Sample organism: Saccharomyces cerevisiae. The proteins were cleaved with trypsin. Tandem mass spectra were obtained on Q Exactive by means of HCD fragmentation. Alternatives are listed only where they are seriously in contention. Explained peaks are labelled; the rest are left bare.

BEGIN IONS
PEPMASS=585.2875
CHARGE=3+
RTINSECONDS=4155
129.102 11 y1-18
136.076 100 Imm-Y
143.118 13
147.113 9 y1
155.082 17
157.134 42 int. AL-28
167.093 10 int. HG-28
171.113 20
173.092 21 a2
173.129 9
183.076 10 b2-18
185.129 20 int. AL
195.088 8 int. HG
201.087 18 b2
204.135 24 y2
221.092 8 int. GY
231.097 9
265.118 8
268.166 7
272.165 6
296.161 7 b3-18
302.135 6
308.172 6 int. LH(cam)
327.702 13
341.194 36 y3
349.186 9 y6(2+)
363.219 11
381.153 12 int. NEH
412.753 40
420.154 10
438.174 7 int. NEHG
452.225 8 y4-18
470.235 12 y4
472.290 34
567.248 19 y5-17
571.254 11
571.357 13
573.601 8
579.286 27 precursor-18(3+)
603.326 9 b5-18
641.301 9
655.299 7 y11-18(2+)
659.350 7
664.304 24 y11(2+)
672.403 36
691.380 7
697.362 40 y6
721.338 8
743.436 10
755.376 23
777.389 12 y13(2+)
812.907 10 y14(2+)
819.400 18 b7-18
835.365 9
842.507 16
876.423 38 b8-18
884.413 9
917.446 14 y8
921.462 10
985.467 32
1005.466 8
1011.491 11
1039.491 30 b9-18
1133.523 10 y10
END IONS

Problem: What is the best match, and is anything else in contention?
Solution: EALLH(cam)TDGYINEHGK - probable, 90%

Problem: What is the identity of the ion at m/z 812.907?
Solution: It is y14(2+) at m/z 812.907: the last 14 residues (ALLHTDGYINEHGK), charge 2+.

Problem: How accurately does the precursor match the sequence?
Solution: Calculated m/z 585.2883 implies an error of -1.4 ppm.

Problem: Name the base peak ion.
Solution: At m/z 136.076: Imm-Y, corresponding to the immonium ion of tyrosine.

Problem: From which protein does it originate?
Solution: 5'-3' exoribonuclease 1 (XRN1, P22147), residues 315 to 329.